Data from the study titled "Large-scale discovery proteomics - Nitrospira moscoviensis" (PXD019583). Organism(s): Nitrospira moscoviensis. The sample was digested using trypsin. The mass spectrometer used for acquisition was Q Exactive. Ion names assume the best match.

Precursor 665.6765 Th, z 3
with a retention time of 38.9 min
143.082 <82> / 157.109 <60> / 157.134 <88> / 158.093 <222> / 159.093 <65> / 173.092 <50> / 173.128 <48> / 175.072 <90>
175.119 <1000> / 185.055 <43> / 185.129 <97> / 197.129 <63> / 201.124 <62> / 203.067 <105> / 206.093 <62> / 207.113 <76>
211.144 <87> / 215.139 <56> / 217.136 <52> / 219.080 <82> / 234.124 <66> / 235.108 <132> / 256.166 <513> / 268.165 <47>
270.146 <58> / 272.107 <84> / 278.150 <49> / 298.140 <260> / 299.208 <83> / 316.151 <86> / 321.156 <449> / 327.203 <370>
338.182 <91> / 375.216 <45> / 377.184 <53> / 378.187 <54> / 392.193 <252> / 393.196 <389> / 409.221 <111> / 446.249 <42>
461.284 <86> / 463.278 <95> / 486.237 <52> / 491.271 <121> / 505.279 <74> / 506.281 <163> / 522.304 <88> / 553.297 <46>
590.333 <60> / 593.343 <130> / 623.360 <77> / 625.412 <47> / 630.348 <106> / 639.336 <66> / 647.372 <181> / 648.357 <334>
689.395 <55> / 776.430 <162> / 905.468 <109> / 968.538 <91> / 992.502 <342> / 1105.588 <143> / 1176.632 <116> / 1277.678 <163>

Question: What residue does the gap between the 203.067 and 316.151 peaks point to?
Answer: The gap equals 113.084 and corresponds to leucine or isoleucine (L/I), which has a residue mass of 113.084.

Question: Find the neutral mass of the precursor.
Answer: Subtract 1.00728 from the m/z and multiply the result by 3: 1994.008 Da.

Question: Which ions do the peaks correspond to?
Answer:
- y1, 175.119
- y9, 992.502
- b3-H2O, 298.140
- y1-NH3, 158.093
- y12, 1277.678
- y7, 776.430
- y10, 1105.588
- y11, 1176.632
- y8, 905.468
- b2, 203.067
- a2, 175.072
- y4, 461.284
- b3, 316.151
- y12²⁺, 639.336
- y1-H2O, 157.109
- y6, 689.395
- y10²⁺, 553.297
- b2-H2O, 185.055

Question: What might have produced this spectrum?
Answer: DSLASMITALSESVESAKR (99%)

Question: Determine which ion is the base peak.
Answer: m/z 175.119 = y1; the last residue (R), charge 1+.

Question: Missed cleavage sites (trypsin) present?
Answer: Yes: after K18 (1 in all).